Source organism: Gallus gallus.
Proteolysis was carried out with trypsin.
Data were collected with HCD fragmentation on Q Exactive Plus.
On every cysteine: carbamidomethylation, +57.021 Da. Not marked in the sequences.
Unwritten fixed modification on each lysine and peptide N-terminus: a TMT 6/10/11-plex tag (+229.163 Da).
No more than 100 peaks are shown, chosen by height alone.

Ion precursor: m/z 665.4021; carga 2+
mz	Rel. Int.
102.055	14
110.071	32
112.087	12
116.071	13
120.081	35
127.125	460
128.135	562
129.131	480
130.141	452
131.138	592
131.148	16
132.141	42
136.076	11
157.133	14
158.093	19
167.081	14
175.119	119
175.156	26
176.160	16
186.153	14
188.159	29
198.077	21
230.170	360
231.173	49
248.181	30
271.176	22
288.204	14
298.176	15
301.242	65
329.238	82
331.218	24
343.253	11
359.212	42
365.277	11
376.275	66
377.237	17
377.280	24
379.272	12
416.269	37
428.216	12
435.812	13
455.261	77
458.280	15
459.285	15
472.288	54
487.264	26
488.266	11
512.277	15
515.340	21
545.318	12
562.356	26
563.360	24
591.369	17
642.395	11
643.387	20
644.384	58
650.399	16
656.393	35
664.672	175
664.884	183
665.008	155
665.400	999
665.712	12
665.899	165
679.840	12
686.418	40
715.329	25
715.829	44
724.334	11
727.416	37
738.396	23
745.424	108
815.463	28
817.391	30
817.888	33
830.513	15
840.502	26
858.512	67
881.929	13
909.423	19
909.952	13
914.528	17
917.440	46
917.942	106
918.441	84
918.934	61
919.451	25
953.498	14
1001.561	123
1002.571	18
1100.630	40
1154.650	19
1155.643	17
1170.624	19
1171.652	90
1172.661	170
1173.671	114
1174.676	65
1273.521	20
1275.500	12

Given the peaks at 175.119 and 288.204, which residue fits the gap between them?
The gap comes to 113.085. The residue that fits is leucine or isoleucine (L/I), residue mass 113.084.

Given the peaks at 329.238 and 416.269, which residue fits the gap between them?
Subtraction gives 87.031, which matches the residue mass of serine (S) (87.032).

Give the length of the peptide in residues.
Number of residues: 10.

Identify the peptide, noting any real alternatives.
VSVETIPSLR
Assignment confidence: 99%

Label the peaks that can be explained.
175.12  y_1
288.20  y_2
472.29  y_4
686.42  y_6
815.46  y_7
914.53  y_8
1001.56  y_9
329.24  b_1
416.27  b_2
515.34  b_3
644.38  b_4
745.42  b_5
858.51  b_6
158.09  y_1-NH3
271.18  y_2-NH3
455.26  y_4-NH3
727.42  b_5-H2O
840.50  b_6-H2O
301.24  a_1
830.51  a_6
656.39  p-H2O++
665.40  p++
298.18  int. IPS
102.06  imm. E
112.09  imm. R-NH3
230.17  cleaved tag
127.13  reporter ion
128.14  reporter ion
129.13  reporter ion
130.14  reporter ion
131.14  reporter ion
131.15  reporter ion
132.14  reporter ion isotope
231.17  cleaved tag isotope
665.90  p++ isotope
1002.57  y_9 isotope

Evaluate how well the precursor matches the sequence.
Referenced to the computed m/z of 665.4006, the error is +2.2 ppm.